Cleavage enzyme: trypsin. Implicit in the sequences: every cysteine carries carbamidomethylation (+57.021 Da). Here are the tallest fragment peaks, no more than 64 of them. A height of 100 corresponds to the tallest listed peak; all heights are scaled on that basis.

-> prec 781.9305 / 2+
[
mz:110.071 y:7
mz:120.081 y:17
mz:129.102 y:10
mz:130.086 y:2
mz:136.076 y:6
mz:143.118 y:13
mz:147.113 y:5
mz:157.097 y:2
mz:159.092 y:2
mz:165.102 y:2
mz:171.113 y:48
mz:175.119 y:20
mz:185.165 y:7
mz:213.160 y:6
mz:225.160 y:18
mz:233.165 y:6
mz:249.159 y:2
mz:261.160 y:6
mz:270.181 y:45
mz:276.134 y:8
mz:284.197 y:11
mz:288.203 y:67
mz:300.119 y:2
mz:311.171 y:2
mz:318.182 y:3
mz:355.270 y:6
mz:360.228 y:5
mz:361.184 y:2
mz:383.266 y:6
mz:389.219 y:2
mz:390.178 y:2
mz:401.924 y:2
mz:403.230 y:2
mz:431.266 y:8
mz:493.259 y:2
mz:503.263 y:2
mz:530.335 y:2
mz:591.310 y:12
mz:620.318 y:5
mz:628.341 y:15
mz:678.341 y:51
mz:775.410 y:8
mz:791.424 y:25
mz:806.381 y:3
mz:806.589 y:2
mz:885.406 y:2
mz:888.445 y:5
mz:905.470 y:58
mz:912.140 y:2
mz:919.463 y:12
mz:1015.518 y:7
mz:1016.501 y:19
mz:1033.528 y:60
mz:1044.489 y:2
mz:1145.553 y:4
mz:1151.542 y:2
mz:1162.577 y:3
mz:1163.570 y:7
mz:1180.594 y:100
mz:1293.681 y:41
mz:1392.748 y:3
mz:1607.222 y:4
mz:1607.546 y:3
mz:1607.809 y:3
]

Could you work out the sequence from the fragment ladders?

A neutral mass of 1561.846 Da follows from the precursor at m/z 781.9305 with charge 2+.

The y-ion series, read from the C-terminus, with a start of 19.018 (water plus a proton):
y1 175.119: +156.101 = R
y2 288.203: +113.084 = L/I
y3 403.230: +115.027 = D
y5 591.310: +188.080 = tentatively G + M, or S + T, order unknown
y6 678.341: +87.031 = S
y7 791.424: +113.083 = L/I
y8 905.470: +114.046 = N
y9 1033.528: +128.058 = Q
y10 1180.594: +147.066 = F
y11 1293.681: +113.087 = L/I
y12 1392.748: +99.067 = V
Last y ion to MH+: 170.11 = tentatively A + V, or G + L/I, order unknown

b ions, from the N-terminus, starting at a proton (1.007):
b2 171.113: +170.106 = tentatively A + V, or G + L/I, order unknown
b3 270.181: +99.068 = V
b4 383.266: +113.085 = L/I
b5 530.335: +147.069 = F

Sequence with mass gaps: [170.106]VLFQNLS[188.080]DLR. Each L may be isoleucine.

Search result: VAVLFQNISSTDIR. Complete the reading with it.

170.106 Da is VA, whose residues add up to 170.106.
188.080 Da is ST, whose residues add up to 188.080.
Its calculated mass is 1561.846 Da, and the precursor gives 1561.846.

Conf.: very strong, 99%
Annotation: y1 175.119, y2 288.203, y3 403.230, y5 591.310, y6 678.341, y7 791.424, y8 905.470, y9 1033.528, y10 1180.594, y11 1293.681, y12 1392.748, b2 171.113, b3 270.181, b4 383.266, b5 530.335, y8-NH3 888.445, y9-H2O 1015.518, y9-NH3 1016.501, y10-H2O 1162.577, y10-NH3 1163.570, a2 143.118, a4 355.270, internal VL-CO 185.165, internal VL 213.160, internal LF-CO 233.165, internal LF 261.160, internal FQ 276.134, internal AVL 284.197, internal VLF 360.228, internal LFQ 389.219, internal FQN 390.178, internal AVLF 431.266, internal LFQN 503.263, imm F 120.081